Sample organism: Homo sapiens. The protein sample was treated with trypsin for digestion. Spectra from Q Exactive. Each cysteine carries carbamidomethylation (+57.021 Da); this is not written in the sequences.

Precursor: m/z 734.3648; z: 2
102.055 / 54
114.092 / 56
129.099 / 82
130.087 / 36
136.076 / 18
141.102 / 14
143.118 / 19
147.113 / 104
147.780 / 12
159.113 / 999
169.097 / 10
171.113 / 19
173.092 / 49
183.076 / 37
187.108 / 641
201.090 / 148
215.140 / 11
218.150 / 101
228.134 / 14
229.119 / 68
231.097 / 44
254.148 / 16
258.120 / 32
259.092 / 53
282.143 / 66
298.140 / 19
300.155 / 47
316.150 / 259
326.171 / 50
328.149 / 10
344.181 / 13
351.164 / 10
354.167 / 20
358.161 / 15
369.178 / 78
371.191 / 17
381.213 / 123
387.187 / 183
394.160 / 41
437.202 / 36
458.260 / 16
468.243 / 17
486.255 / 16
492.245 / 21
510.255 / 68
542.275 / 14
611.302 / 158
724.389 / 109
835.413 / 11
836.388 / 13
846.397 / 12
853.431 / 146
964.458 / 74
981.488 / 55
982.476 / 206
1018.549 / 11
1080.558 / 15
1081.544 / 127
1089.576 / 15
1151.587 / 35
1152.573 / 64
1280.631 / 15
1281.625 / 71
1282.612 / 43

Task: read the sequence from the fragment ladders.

Precursor record: m/z 734.3648 | charge 2+ | neutral mass 1466.715 Da.

Beginning at water plus a proton (19.018), read the y ions from the C-terminus:
y1 147.113: +128.095 = K
y2 218.150: +71.037 = A
y3 381.213: +163.063 = Y
y4 510.255: +129.042 = E
y5 611.302: +101.047 = T
y6 724.389: +113.087 = L/I
y7 853.431: +129.042 = E
y8 982.476: +129.045 = a mass that would fit E
y9 1081.544: +99.068 = V
y10 1152.573: +71.029 = A
y11 1281.625: +129.052 = E
Beyond the last y ion, up to the whole peptide (MH+): 186.10 = a gap that could be W, or S + V

b-ion series, N-terminus onward, starting at 1.007 (a proton):
b2 187.108: +186.101 = a gap that could be S + V
b3 316.150: +129.042 = E
b4 387.187: +71.037 = A
b5 486.255: +99.068 = V

From these steps alone: {186.101}EAV{129.045}ELTEYAK. L is written for L/I.

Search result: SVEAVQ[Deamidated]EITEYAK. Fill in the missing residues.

186.101 Da is SV, whose residues add up to 186.100.
129.045 Da is Q[Deamidated], whose residues add up to 129.043.
Total: 1466.714 Da calculated, 1466.715 Da from the precursor.

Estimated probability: 99%
Fragment annotation:
102.055: immonium E
130.087: y1-NH3
136.076: immonium Y
143.118: int AV-CO
147.113: y1
159.113: a2
169.097: b2-H2O
171.113: int AV
187.108: b2
215.140: int IT
218.150: y2
229.119: int VE
231.097: int TE
259.092: int Q[Deamidated]E
282.143: int VEA-H2O
298.140: b3-H2O
300.155: int VEA
316.150: b3
326.171: int EIT-H2O
344.181: int EIT
358.161: int VQ[Deamidated]E
369.178: b4-H2O
381.213: y3
387.187: b4
394.160: int TEY
458.260: a5
468.243: b5-H2O
486.255: b5
492.245: y4-H2O
510.255: y4
611.302: y5
724.389: y6
835.413: y7-H2O
853.431: y7
964.458: y8-H2O
982.476: y8
1081.544: y9
1152.573: y10
1281.625: y11